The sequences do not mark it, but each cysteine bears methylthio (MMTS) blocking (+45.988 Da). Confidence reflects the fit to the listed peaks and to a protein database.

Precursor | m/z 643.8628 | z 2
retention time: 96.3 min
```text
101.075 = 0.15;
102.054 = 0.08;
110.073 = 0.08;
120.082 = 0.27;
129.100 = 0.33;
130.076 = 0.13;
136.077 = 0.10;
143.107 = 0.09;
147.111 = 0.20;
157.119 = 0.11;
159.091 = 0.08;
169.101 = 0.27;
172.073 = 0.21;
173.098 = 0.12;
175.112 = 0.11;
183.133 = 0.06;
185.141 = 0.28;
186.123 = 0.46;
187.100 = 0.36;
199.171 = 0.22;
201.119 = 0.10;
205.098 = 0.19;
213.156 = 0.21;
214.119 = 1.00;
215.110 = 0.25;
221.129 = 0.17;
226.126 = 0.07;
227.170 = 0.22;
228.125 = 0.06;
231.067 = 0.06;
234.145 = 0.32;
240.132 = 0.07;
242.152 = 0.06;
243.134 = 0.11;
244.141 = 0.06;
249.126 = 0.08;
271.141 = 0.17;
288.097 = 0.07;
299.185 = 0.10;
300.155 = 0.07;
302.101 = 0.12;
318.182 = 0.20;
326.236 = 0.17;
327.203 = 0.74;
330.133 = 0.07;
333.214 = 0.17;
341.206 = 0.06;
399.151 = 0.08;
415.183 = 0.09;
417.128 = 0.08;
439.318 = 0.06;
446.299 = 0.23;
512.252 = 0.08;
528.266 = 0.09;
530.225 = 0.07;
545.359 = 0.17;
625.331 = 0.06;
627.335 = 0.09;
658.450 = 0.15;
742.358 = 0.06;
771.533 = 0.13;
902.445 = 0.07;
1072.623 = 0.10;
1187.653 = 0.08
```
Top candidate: VDDGELLVLVSK 0.99
Theoretical neutral mass: 1285.7129 Da | Matched intensity: 17% | Cleavages seen: 10 of 11 | Protein: alpha-glucan, water dikinase (GWD, I0DFJ7) | Organism: Solanum tuberosum | Neutral mass: 1285.711 Da
Peaks accounted for: imm E = 102.054, y1 = 147.111, y2 = 234.145, b3 = 330.133, y3 = 333.214, y4 = 446.299, y5 = 545.359, y6 = 658.450, b7 = 742.358, y7 = 771.533, y10 = 1072.623, y11 = 1187.653

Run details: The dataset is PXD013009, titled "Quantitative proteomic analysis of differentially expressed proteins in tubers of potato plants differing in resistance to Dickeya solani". The sample derives from Solanum tuberosum. The sample: material: tuber tissue. Protein cleavage by trypsin. The experiment used Q Exactive as its mass spectrometer.